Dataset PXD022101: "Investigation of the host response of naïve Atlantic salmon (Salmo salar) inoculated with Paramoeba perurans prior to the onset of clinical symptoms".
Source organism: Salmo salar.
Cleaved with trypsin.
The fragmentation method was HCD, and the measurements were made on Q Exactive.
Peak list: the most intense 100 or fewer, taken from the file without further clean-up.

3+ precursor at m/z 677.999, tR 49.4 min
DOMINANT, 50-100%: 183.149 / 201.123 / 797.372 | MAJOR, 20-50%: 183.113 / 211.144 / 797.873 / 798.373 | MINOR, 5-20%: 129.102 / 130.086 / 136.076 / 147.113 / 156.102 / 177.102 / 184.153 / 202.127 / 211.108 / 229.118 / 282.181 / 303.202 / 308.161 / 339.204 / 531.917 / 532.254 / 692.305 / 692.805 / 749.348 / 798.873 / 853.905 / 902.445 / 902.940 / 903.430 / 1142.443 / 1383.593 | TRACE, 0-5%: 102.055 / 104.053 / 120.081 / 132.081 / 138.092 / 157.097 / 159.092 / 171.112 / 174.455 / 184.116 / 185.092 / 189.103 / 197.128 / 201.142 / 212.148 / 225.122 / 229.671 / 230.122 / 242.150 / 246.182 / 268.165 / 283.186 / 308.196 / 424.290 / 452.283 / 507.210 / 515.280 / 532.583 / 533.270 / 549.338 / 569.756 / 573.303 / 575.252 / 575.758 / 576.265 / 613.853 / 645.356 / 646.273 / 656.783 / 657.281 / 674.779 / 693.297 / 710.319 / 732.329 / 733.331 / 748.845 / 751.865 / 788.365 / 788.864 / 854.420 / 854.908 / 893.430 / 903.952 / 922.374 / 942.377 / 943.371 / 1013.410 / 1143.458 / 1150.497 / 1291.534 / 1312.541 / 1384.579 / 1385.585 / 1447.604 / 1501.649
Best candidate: unidentified
Neutral mass: 2030.975 Da